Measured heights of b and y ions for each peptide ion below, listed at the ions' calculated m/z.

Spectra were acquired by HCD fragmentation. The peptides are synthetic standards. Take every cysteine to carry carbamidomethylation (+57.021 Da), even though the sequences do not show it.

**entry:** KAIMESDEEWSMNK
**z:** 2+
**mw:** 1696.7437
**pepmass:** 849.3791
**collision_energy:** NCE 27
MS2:
261.1557 : 666 = y2
313.2234 : 333 = b3
479.2282 : 666 = y4
665.3076 : 333 = y5
1033.4507 : 333 = b9
1125.4517 : 999 = y9
1254.4943 : 666 = y10
1385.5348 : 666 = y11

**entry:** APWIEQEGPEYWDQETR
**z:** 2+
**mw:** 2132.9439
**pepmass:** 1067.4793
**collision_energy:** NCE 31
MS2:
169.0972 : 350 = b2
175.1190 : 100 = y1
276.1666 : 220 = y2
355.1765 : 999 = b3
405.2092 : 90 = y3
468.2605 : 290 = b4
533.2678 : 559 = y4
597.3031 : 180 = b5
612.2700 : 30 = y9++
648.2947 : 200 = y5
725.3617 : 100 = b6
834.3741 : 250 = y6
854.4043 : 110 = b7
911.4258 : 50 = b8
983.4343 : 20 = y15++
997.4374 : 240 = y7
1031.9607 : 40 = y16++
1126.4800 : 50 = y8
1137.5211 : 10 = b10
1223.5327 : 430 = y9
1280.5542 : 919 = y10
1409.5968 : 400 = y11
1537.6554 : 230 = y12
1666.6980 : 400 = y13
1779.7820 : 170 = y14
1965.8613 : 60 = y15

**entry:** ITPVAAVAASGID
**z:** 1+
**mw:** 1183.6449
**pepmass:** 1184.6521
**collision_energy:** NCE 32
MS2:
215.1390 : 175 = b2
247.1288 : 50 = y2
304.1503 : 25 = y3
312.1918 : 75 = b3
391.1823 : 75 = y4
411.2602 : 175 = b4
462.2195 : 50 = y5
482.2973 : 350 = b5
553.3344 : 999 = b6
652.4028 : 674 = b7
723.4399 : 450 = b8
794.4771 : 250 = b9
881.5091 : 50 = b10
938.5306 : 50 = b11

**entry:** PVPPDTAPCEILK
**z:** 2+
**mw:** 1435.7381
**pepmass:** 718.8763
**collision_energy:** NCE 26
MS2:
197.1284 : 20 = b2
572.2894 : 20 = y10++
620.8157 : 999 = y11++
1143.5714 : 20 = y10
1240.6241 : 30 = y11

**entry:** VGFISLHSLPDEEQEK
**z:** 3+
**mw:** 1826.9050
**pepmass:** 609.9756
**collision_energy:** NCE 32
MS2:
147.1128 : 150 = y1
157.0972 : 370 = b2
276.1554 : 130 = y2
304.1656 : 270 = b3
377.7159 : 20 = b7++
404.2140 : 120 = y3
417.2496 : 20 = b4
421.2320 : 30 = b8++
437.6931 : 380 = y7++
533.2566 : 130 = y4
606.2806 : 480 = y10++
662.2991 : 250 = y5
662.8226 : 90 = y11++
706.3386 : 370 = y12++
762.8807 : 320 = y13++
777.3261 : 150 = y6
836.4149 : 240 = y14++
841.4567 : 50 = b8
864.9256 : 829 = y15++
874.3788 : 999 = y7
954.5407 : 30 = b9
987.4630 : 170 = y8
1074.4950 : 410 = y9
1211.5538 : 200 = y10
1324.6379 : 30 = y11
1411.6699 : 50 = y12

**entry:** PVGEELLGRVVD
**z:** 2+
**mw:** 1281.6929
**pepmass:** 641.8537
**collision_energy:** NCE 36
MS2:
197.1284 : 180 = b2
254.1499 : 90 = b3
383.1925 : 70 = b4
476.2665 : 60 = b9++
488.2827 : 10 = y4
512.2351 : 50 = b5
525.8007 : 20 = b10++
545.3042 : 160 = y5
625.3192 : 20 = b6
658.3882 : 180 = y6
738.4033 : 20 = b7
771.4723 : 180 = y7
900.5149 : 200 = y8
951.5258 : 20 = b9
1029.5575 : 90 = y9
1050.5942 : 10 = b10
1086.5790 : 999 = y10
1185.6473 : 300 = y11